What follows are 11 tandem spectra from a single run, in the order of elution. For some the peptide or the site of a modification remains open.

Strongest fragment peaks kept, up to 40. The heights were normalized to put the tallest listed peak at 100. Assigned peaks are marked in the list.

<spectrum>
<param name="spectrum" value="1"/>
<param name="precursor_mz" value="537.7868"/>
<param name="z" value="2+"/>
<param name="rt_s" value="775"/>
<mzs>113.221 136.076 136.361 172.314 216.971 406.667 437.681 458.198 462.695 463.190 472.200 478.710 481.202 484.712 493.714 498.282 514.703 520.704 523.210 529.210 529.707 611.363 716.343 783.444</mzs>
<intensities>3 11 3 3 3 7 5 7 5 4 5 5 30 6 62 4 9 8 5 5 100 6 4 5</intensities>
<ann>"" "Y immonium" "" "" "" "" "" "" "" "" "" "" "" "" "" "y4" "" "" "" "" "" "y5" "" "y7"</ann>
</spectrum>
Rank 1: AGYTAIVSHR (90%)
Modifications: none | Protein: Enolase (eno, A0A4P9C965) | Protein positions: 359-368 | Protein's organism: Eubacterium maltosivorans

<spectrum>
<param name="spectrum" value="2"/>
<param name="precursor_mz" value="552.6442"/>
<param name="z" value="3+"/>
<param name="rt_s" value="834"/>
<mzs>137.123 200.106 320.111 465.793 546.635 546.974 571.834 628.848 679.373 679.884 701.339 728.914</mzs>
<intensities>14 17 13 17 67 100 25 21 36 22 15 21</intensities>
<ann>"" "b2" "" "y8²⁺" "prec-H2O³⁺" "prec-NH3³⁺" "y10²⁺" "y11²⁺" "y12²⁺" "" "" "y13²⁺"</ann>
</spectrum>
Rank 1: QAVTNPDRTVASIKR (90%)
Modifications: none | Protein: Chaperone protein DnaK (dnaK, A0A4P9CEY8) | Protein positions: 59-73 | Protein's organism: Eubacterium maltosivorans

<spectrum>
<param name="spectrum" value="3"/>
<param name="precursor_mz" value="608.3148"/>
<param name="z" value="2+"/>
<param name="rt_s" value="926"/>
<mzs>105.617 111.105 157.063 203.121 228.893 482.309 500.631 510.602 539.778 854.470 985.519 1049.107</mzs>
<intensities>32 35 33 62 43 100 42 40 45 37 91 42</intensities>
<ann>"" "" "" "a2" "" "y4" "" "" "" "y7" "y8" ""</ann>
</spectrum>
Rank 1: VMMDEKPPLR (90%)
Modifications: none | Protein: Phenylalanine--tRNA ligase alpha subunit (pheS, A0A4P9C4T2) | Protein positions: 178-187 | Protein's organism: Eubacterium maltosivorans

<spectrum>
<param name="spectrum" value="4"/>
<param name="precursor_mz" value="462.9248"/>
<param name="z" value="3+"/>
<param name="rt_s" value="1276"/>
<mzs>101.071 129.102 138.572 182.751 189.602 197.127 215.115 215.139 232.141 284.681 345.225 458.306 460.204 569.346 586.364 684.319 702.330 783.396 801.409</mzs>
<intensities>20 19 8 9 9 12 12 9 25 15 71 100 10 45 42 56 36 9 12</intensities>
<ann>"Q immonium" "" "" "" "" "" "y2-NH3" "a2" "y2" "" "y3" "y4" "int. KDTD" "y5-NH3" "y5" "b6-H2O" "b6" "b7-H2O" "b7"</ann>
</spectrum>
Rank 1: ELKDTDVQILGR (90%)
Modifications: none | Protein: LexA repressor (lexA, A0A4V1GLN6) | Protein positions: 194-205 | Protein's organism: Eubacterium maltosivorans

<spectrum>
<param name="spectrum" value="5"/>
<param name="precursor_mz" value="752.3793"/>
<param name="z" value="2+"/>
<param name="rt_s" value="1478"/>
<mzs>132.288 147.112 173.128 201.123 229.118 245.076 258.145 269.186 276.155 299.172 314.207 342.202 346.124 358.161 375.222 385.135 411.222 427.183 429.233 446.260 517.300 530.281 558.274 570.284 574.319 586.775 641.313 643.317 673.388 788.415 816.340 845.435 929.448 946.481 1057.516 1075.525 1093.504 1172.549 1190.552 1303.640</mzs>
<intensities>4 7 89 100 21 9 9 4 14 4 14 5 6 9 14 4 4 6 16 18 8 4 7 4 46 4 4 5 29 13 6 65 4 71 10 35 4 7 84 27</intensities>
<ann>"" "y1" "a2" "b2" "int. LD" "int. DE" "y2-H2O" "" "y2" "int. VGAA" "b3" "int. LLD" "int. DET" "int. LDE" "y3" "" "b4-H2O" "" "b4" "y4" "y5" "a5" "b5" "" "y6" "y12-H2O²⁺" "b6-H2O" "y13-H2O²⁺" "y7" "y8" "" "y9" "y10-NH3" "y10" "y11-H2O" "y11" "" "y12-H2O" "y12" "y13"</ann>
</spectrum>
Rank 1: SLLDETGDVGAAVEK (99%)
Modifications: none | Protein: D-3-phosphoglycerate dehydrogenase (CPZ25_016590, A0A4P9CDB3) | Protein positions: 111-125 | Protein's organism: Eubacterium maltosivorans

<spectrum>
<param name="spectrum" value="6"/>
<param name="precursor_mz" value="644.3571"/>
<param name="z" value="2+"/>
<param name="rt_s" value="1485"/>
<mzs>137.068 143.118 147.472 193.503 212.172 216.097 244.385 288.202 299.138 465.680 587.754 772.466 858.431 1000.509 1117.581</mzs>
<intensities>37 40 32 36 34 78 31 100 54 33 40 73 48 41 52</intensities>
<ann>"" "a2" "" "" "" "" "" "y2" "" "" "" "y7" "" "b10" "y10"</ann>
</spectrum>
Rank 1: AVCELAGIKDIR (90%)
Modifications: none | Protein: Small ribosomal subunit protein uS5 (rpsE, A0A4P9CAI4) | Protein positions: 115-126 | Protein's organism: Eubacterium maltosivorans

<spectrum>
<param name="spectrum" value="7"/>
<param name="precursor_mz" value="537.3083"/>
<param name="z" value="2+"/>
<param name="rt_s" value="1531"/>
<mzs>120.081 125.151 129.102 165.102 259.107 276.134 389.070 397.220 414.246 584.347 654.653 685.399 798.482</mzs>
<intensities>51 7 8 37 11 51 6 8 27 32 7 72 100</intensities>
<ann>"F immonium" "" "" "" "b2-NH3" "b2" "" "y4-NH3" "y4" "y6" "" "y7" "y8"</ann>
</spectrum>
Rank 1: FQLTGIPAAR (90%)
Modifications: none | Protein: Chaperone protein DnaK (dnaK, A0A4P9CEY8) | Protein positions: 430-439 | Protein's organism: Eubacterium maltosivorans

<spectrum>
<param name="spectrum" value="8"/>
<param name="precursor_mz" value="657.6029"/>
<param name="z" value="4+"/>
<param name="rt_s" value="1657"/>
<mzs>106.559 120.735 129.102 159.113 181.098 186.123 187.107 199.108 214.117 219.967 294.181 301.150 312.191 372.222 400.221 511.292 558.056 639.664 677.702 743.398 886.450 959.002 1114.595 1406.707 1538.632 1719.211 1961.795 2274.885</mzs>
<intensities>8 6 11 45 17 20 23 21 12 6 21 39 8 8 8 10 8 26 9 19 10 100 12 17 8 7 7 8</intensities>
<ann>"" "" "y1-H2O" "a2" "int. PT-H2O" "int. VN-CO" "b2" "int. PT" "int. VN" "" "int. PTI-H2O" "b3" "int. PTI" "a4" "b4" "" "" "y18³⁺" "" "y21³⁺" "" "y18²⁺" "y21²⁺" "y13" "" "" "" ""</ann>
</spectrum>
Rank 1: SVNVPTIPGVEKPITSDKEAAEFAK (60%)

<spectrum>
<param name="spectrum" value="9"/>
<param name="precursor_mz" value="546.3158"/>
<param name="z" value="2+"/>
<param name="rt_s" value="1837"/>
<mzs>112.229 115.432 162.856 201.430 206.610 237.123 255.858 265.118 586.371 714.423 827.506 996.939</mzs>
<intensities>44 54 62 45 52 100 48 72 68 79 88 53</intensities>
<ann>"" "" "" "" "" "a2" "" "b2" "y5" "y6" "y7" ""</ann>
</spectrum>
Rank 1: TYLQAILNR (90%)
Modifications: none | Protein: Phosphate butyryltransferase (CPZ25_017115, A0A4P9CBH7) | Protein positions: 106-114 | Protein's organism: Eubacterium maltosivorans

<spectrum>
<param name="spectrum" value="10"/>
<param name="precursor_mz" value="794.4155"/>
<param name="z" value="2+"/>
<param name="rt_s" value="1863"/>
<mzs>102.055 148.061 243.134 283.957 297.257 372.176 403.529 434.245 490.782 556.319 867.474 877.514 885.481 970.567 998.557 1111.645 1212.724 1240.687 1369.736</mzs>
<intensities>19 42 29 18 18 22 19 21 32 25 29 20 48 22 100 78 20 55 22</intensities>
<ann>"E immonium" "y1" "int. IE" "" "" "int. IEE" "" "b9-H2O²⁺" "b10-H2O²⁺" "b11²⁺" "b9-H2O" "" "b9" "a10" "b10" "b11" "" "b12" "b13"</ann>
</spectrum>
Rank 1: AVRGETIGTIIEEAE (90%)
Modifications: none | Protein: Uridylate kinase (pyrH, A0A2A5TG69) | Protein positions: 223-237 | Protein's organism: Eubacterium maltosivorans

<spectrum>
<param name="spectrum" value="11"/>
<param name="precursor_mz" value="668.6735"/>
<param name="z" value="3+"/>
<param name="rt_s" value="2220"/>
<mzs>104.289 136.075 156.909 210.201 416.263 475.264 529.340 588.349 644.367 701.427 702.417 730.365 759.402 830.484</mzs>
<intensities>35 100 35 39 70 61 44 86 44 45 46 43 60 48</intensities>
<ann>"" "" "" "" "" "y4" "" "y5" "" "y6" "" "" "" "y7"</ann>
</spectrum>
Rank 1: MIQAEDSQGLTEILSNVR (60%)

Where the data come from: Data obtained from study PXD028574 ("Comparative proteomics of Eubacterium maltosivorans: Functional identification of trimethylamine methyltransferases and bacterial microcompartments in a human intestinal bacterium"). The sample is from Eubacterium maltosivorans. Sample details: material: cells; medium: basal medium with 2.5 g/L peptone and 2.5 g/L yeast extract; time: late exponential phase. Proteolysis was carried out with trypsin. Mass spectrometer Orbitrap Exploris 480, fragmentation HCD.